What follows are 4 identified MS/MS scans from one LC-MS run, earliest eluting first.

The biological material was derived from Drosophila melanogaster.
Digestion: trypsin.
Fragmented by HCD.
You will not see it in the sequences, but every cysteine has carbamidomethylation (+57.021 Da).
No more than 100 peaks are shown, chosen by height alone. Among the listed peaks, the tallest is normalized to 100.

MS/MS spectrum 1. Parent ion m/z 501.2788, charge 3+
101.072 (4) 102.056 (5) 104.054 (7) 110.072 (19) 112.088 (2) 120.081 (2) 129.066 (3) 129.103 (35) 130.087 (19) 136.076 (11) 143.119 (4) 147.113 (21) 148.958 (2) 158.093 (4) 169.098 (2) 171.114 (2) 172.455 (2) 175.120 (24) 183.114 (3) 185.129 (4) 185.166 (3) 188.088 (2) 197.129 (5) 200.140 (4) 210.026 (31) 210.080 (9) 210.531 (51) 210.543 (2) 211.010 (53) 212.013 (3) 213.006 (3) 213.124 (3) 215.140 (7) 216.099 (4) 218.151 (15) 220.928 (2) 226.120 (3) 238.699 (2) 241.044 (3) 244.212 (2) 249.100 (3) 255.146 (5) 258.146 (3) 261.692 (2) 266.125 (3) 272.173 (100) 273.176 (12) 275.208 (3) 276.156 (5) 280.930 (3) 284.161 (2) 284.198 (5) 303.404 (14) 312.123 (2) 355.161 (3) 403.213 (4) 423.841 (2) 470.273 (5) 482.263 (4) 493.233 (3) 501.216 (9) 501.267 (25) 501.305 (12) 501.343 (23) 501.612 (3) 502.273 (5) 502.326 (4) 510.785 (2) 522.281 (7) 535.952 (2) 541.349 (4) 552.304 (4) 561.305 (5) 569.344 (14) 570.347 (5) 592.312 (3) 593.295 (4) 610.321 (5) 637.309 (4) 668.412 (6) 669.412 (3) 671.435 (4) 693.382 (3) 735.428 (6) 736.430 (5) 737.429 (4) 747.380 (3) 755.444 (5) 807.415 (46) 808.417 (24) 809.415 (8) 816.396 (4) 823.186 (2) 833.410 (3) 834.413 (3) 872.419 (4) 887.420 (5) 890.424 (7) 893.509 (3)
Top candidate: LREAVVSHQTYAK (secure, 99%)
Annotated peaks: 101.072 = imm Q; 102.056 = imm E; 110.072 = imm H; 112.088 = imm R-NH3; 129.103 = y1-H2O; 130.087 = y1-NH3; 136.076 = imm Y; 147.113 = y1; 200.140 = y2-H2O; 218.151 = y2; 470.273 = b4; 482.263 = y4; 510.785 = b9++; 541.349 = a5; 561.305 = b10++; 569.344 = b5; 570.347 = b5 iso1; 592.312 = y5-H2O; 593.295 = y5-NH3; 610.321 = y5; 668.412 = b6; 669.412 = b6 iso1; 747.380 = y6; 755.444 = b7; 816.396 = y7-H2O; 834.413 = y7

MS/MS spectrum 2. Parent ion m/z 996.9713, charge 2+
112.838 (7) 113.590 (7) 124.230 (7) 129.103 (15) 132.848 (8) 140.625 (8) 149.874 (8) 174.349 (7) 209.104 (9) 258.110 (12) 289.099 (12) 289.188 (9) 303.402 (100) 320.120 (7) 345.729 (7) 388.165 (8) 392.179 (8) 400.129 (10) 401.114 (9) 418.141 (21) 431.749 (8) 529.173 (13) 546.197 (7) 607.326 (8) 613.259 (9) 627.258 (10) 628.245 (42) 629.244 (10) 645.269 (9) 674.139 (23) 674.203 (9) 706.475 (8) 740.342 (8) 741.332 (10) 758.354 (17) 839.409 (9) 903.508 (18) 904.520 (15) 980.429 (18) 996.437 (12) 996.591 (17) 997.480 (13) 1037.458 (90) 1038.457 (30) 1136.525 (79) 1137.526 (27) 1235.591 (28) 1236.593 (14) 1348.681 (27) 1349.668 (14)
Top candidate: QECQVLVVGGGTGGCAMAAK (probable, 90%)
Annotated peaks: 129.103 = y1-H2O; 258.110 = b2; 289.099 = internal CQ; 289.188 = y3; 388.165 = internal CQV; 400.129 = b3-H2O; 401.114 = b3-NH3; 418.141 = b3; 529.173 = b4-NH3; 546.197 = b4; 627.258 = b5-H2O; 628.245 = b5-NH3; 629.244 = b5-NH3 iso1; 645.269 = b5; 740.342 = b6-H2O; 741.332 = b6-NH3; 758.354 = b6; 839.409 = b7-H2O; 980.429 = y11; 1037.458 = y12; 1038.457 = y12 iso1; 1136.525 = y13; 1137.526 = y13 iso1; 1235.591 = y14; 1236.593 = y14 iso1; 1348.681 = y15

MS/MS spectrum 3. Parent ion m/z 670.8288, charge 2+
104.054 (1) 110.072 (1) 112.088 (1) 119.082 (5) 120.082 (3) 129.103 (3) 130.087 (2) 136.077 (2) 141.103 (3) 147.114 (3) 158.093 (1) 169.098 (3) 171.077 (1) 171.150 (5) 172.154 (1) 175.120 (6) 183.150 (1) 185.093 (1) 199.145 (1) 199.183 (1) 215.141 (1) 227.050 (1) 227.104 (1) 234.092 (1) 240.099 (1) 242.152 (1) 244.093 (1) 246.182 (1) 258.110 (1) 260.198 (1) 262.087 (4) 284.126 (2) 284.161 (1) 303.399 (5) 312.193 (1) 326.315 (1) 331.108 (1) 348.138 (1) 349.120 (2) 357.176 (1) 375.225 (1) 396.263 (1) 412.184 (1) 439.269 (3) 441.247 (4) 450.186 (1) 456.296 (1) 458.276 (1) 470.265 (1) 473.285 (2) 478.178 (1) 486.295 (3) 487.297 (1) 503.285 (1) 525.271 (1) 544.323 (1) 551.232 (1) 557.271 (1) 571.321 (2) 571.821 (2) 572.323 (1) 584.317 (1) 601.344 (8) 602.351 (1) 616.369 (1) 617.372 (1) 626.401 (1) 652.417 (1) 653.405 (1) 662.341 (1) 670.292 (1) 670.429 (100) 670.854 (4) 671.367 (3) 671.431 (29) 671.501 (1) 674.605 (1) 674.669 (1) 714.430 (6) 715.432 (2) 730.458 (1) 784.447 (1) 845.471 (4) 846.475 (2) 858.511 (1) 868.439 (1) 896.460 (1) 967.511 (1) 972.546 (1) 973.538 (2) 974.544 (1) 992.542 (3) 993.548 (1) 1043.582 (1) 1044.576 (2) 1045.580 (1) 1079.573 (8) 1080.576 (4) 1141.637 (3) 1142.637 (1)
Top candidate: TCSFMLGAALNR (secure, 99%)
Annotated peaks: 104.054 = imm M; 112.088 = imm R-NH3; 120.082 = imm F; 158.093 = y1-NH3; 175.120 = y1; 234.092 = a2; 242.152 = internal LGA; 262.087 = b2; 331.108 = b3-H2O; 349.120 = b3; 473.285 = y4; 478.178 = b4-H2O; 544.323 = y5; 584.317 = y6-NH3; 601.344 = y6; 602.351 = y6 iso1; 714.430 = y7; 715.432 = y7 iso1; 845.471 = y8; 846.475 = y8 iso1; 992.542 = y9; 993.548 = y9 iso1; 1079.573 = y10; 1080.576 = y10 iso1
Likely also present: VVPADQLLGEAVK, 2+, precursor 669.89. Ions: 147.114 = y1; 199.145 = b2; 246.182 = y2; 503.285 = y5; 616.369 = y6; 972.546 = y9; 1043.582 = y10

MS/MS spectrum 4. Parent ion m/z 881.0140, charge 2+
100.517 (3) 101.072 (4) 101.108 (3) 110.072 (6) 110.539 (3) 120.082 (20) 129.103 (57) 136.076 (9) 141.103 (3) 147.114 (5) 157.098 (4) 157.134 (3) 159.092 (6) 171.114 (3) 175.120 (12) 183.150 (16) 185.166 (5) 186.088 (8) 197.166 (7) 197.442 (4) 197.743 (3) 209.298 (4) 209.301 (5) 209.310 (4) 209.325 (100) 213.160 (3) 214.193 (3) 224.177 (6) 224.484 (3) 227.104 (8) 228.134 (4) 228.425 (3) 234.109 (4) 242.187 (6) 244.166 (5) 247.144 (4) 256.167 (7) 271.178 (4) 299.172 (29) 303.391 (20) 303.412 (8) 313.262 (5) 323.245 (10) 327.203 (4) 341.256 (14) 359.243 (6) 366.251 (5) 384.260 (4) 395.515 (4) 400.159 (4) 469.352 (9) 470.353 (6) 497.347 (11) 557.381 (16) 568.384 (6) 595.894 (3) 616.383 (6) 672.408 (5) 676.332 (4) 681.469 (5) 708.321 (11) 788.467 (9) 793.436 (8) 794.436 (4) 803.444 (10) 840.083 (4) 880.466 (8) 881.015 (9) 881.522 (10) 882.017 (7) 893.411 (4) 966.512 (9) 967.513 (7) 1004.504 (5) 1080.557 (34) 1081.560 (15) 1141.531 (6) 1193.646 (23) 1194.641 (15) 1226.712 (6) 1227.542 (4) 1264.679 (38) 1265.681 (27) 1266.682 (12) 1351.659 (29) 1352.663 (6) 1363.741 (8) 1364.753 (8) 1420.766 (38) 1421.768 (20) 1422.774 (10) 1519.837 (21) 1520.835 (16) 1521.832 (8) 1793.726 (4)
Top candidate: KIVGVALNYMDVVLAR (secure, 99%)
Annotated peaks: 101.108 = a1; 136.076 = imm Y; 175.120 = y1; 214.193 = a2; 224.177 = b2-H2O; 228.134 = internal GVA; 242.187 = b2; 256.167 = internal VGV; 299.172 = internal ALN; 313.262 = a3; 323.245 = b3-H2O; 327.203 = internal VGVA; 341.256 = b3; 359.243 = y3; 469.352 = a5; 470.353 = a5 iso1; 497.347 = b5; 557.381 = y5; 568.384 = b6; 672.408 = y6; 681.469 = b7; 803.444 = y7; 881.015 = precursor++; 881.522 = precursor++ iso1; 882.017 = precursor++ iso2; 966.512 = y8; 967.513 = y8 iso1; 1080.557 = y9; 1081.560 = y9 iso1; 1193.646 = y10; 1194.641 = y10 iso1; 1264.679 = y11; 1265.681 = y11 iso1; 1266.682 = y11 iso2; 1363.741 = y12; 1364.753 = y12 iso1; 1420.766 = y13; 1421.768 = y13 iso1; 1422.774 = y13 iso2; 1519.837 = y14; 1520.835 = y14 iso1; 1521.832 = y14 iso2